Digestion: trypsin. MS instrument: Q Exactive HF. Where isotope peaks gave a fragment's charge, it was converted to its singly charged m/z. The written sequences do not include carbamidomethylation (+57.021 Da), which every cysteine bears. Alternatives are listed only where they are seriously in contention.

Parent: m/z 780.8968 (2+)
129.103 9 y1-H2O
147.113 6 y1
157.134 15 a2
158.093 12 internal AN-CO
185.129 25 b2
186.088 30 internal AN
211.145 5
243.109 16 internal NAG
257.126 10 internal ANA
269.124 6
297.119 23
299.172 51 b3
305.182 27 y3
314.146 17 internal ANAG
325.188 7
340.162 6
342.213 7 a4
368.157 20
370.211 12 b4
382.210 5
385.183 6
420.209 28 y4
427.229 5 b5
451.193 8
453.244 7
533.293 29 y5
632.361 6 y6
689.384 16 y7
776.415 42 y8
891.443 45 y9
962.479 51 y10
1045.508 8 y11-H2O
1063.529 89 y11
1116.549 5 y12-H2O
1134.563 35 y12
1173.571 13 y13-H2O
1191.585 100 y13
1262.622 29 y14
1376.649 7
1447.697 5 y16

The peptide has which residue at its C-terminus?
Lysine, K.

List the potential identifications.
IANAGATADSGVIDGTK 99%

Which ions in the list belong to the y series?
y1, y3, y4, y5, y6, y7, y8, y9, y10, y11, y12, y13, y14 and y16.

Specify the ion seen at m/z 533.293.
m/z 533.293 = y5; the last 5 residues (IDGTK), charge 1+.

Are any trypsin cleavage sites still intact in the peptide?
None were missed.

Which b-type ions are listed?
b2, b3, b4 and b5.